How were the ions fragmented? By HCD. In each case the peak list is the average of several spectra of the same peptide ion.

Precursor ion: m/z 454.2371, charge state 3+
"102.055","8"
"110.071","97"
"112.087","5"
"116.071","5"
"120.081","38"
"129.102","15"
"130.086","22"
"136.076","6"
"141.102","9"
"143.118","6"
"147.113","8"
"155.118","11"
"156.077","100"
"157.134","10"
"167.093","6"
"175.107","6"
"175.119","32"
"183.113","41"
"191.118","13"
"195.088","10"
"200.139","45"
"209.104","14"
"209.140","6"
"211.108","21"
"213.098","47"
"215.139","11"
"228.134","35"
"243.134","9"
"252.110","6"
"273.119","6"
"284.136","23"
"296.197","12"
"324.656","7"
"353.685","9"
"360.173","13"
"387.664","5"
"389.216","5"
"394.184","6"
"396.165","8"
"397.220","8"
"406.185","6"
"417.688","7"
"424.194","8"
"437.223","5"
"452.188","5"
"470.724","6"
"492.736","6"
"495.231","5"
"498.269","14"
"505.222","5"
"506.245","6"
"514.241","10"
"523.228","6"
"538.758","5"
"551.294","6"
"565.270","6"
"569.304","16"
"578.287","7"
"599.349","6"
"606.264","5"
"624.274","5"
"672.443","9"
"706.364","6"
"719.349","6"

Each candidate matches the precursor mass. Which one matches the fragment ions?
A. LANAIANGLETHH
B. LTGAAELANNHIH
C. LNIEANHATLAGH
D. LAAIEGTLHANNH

(C)
Match counts for b and y ions: 3 for A, 2 for B, 9 for C and 1 for D.

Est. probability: 0.99
Peak labels:
* 156.077 = y1
* 213.098 = y2
* 284.136 = y3
* 397.220 = y4
* 498.269 = y5
* 569.304 = y6
* 706.364 = y7
* 353.685 = y7^2+
* 228.134 = b2
* 195.088 = y2-H2O
* 551.294 = y6-H2O
* 437.223 = y9-H2O^2+
* 211.108 = b2-NH3
* 200.139 = a2
* 209.104 = internal-HA
* 215.139 = internal-TL
* 243.134 = internal-IE
* 252.110 = internal-NH
* 394.184 = internal-ANHA
* 424.194 = internal-NHAT
* 452.188 = internal-EANH
* 102.055 = Imm-E
* 110.071 = Imm-H